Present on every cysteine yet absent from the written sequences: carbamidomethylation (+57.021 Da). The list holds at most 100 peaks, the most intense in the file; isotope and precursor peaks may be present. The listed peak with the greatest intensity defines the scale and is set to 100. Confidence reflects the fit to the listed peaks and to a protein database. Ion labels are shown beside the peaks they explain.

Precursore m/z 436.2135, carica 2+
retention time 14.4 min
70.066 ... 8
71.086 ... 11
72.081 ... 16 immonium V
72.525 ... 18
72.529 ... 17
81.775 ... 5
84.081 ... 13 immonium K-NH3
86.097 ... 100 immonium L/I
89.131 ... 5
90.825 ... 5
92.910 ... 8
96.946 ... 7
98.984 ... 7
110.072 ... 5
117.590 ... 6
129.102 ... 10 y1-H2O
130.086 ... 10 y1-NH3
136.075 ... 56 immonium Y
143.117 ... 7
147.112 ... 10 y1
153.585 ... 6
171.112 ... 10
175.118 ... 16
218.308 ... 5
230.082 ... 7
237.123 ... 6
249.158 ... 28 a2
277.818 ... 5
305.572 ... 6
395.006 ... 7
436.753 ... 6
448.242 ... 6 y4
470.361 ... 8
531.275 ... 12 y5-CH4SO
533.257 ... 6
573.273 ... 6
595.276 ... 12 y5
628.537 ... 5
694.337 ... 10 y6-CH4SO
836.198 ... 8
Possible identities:
- LYM(+15.99)DSVK, 0.95
Elemental formula: C38H62N8O13S
Mass error: -3.7 ppm
Cleavages seen: 3 of 6
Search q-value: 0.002
Source protein: Glutathionylspermidine synthase pre-ATP-grasp-like domain-containing protein (NITMOv2_4077, A0A0K2GHR0)
Protein positions: 85-91
Protein's organism: Nitrospira moscoviensis

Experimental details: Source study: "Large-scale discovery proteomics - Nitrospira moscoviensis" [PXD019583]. Sample source (organism): Nitrospira moscoviensis. Sample conditions: run type: fraction series; strain: M-1; genome: NZ_CP011801.1; material: cells; medium: NOB mineral salts medium with nitrite; setting: membrane bioreactor, steady state; extract: soluble protein fraction, high pH reversed-phase fractionated; fraction: high pH fraction 8. Protease used: trypsin. Note that the instrument was Q Exactive.